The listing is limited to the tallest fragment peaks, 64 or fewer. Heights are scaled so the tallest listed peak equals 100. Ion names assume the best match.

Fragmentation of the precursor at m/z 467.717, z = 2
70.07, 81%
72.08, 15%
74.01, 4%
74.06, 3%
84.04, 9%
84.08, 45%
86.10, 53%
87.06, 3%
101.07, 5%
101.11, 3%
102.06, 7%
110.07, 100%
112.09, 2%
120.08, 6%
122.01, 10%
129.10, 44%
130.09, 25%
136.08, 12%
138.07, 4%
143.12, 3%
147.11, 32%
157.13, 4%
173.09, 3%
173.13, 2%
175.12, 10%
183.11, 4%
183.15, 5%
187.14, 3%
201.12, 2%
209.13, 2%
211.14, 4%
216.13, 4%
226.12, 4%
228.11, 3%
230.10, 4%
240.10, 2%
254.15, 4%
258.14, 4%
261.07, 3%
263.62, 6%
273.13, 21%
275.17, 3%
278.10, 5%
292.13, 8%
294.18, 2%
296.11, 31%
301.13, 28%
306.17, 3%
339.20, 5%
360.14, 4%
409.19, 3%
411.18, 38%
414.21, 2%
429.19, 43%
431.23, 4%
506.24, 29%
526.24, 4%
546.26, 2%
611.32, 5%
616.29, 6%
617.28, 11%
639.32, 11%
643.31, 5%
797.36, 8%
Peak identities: 147.11 -> y1, 296.11 -> y2, 409.19 -> y3, 506.24 -> y4, 797.36 -> y6, 301.13 -> b2, 429.19 -> b3, 526.24 -> b4, 263.62 -> b4(2+), 639.32 -> b5, 129.10 -> y1-18, 130.09 -> y1-17, 278.10 -> y2-18, 617.28 -> y5-17, 411.18 -> b3-18, 273.13 -> a2, 611.32 -> a5, 183.15 -> int(PL-28), 211.14 -> int(PL), 226.12 -> int(QP), 292.13 -> int(YQ), 339.20 -> int(QPL), 360.14 -> int(PLC(mmts)), 70.07 -> immonium P, 84.04 -> immonium Q-17, 84.08 -> immonium K-17, 86.10 -> immonium L/I, 101.07 -> immonium Q, 101.11 -> immonium K, 110.07 -> immonium H, 136.08 -> immonium Y
Likeliest peptide: HYQPLC(mmts)K, very high
Chemical formula: C41H63N11O10S2 | Monoisotopic mass: 933.4201 Da | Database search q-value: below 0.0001 | Taxon: Saccharomyces cerevisiae | Measured neutral mass: 933.419 Da

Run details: Organism: Saccharomyces cerevisiae. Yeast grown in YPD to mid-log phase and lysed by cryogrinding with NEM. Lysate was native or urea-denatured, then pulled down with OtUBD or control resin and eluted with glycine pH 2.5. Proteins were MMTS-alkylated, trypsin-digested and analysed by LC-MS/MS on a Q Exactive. Experimental condition: material: whole cell lysate, affinity pulldown eluate; medium: YPD; time: mid-exponential phase. The sample was digested using trypsin. The mass spectrometer used for acquisition was Q Exactive.